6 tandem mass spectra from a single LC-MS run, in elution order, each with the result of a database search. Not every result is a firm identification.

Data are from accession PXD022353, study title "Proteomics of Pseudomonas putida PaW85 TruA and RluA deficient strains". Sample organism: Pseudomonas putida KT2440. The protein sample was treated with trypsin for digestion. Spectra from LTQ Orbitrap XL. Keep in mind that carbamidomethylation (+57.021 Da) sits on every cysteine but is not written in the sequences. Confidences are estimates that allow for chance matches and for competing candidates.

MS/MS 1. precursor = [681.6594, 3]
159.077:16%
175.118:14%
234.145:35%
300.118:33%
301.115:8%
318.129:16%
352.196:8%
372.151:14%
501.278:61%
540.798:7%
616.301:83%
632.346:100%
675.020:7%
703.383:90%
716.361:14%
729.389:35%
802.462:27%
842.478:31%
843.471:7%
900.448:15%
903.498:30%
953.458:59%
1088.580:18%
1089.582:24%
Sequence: STEVPEDNGDGVLIDSPAAR isolated at M+1 [75%]; alternatively STEVPEDN[Deamidated]GDGVLIDSPAAR [10%]
The 1 Da shift has two readings: isotope or deamidation.
Precursor neutral mass: 2041.956 Da (M+1 peak)
What each peak is under the best match:
y1: 175.118
b3-H2O: 300.118
b3: 318.129
y5: 501.278
y6: 616.301
y7: 729.389
y8: 842.478

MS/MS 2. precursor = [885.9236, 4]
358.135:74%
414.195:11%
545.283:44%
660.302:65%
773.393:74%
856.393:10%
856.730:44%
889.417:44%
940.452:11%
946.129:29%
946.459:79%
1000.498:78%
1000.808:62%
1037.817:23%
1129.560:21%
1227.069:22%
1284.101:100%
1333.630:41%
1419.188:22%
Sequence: AINDQYGIVNGHVETVHSFTNDQN[Deamidated]LIDNFHK [25%]; alternatively AINDQYGIVNGHVETVHSFTNDQ[Deamidated]NLIDNFHK [20%]; alternatively ALNDQYGIVNGHVETVHSFTNDQ[Deamidated]NLIDNFHK [20%]; alternatively AINDQYGIVN[Deamidated]GHVETVHSFTNDQNLIDNFHK [15%]; alternatively anything else [20%]
Precursor neutral mass: 3539.665 Da
What each peak is under the best match:
int. NDQ: 358.135
b4: 414.195
y4: 545.283
y5: 660.302
y6: 773.393
y22^3+: 856.393
y23^3+: 889.417
y25^3+: 946.129
y25^3+ isotope: 946.459
y26^3+: 1000.498
y9: 1129.560
y21^2+: 1227.069
y22^2+: 1284.101
y23^2+: 1333.630

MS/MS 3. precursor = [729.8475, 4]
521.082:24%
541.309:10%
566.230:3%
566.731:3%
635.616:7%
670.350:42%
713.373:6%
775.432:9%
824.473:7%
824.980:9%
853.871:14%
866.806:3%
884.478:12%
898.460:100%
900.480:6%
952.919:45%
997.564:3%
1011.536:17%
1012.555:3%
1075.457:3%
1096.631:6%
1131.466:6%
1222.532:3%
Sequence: RLAAEELDLPTSPYHFADTYEDYAK isolated at M+1 [85%]; alternatively RLAAEELDLPTSPYHFADTFEDYSK isolated at M+1 [5%]
The evidence is split between these peptides.
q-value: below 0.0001
Precursor neutral mass: 2915.361 Da (M+1 peak)
What each peak is under the best match:
b5: 541.309
y16^3+: 635.616
b6: 670.350
y14^2+: 853.871
b8: 898.460
y16^2+: 952.919
y9: 1075.457
y10: 1222.532

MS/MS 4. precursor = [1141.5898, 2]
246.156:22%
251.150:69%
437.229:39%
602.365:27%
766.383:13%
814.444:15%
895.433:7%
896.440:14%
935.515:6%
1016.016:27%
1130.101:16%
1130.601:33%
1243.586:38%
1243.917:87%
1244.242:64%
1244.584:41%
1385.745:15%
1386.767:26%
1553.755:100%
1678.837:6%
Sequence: LHWTIDEPKFQAPDLGWVK isolated at M+2 [70%]; alternatively LHWTIDEPKFQ[Deamidated]APDLGWVK isolated at M+1 [20%]
The 1 Da shift has two readings: isotope or deamidation.
Precursor neutral mass: 2281.165 Da (M+2 peak)
What each peak is under the best match:
b2: 251.150
b3: 437.229
y5: 602.365
b6: 766.383
y7: 814.444
b7: 895.433
b15^2+: 896.440
y12: 1385.745
b14: 1678.837

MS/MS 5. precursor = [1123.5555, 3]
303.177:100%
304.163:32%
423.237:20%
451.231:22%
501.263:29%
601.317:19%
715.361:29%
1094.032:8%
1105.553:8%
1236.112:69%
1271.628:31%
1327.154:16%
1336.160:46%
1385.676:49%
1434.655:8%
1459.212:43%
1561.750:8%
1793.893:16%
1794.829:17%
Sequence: FVGFFVEAGLDLDGKDEHGKTFVEQIADQR isolated at M+1 [90%]
Precursor neutral mass: 3367.645 Da (M+1 peak)
What each peak is:
y2: 303.177
b3: 304.163
a4: 423.237
b4: 451.231
y9: 1105.553
y22^2+: 1236.112
y23^2+: 1271.628
y24-H2O^2+: 1327.154
y24^2+: 1336.160
y25^2+: 1385.676
y26^2+: 1459.212

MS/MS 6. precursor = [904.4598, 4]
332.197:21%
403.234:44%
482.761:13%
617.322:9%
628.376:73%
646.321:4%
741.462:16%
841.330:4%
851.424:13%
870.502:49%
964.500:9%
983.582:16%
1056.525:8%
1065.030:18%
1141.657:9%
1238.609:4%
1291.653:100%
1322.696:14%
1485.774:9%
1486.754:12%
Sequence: VHSDGIELLSTVAYPEGGGQEADFGTIELPVGTVR isolated at M+1 [90%]
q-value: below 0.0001
Precursor neutral mass: 3613.810 Da (M+1 peak)
What each peak is:
b9^2+: 482.761
b12-H2O^2+: 617.322
y6: 628.376
y7: 741.462
b8: 851.424
y8: 870.502
b9: 964.500
y9: 983.582
y21-NH3^2+: 1056.525
y21^2+: 1065.030
y11: 1141.657
b13: 1322.696
b14: 1485.774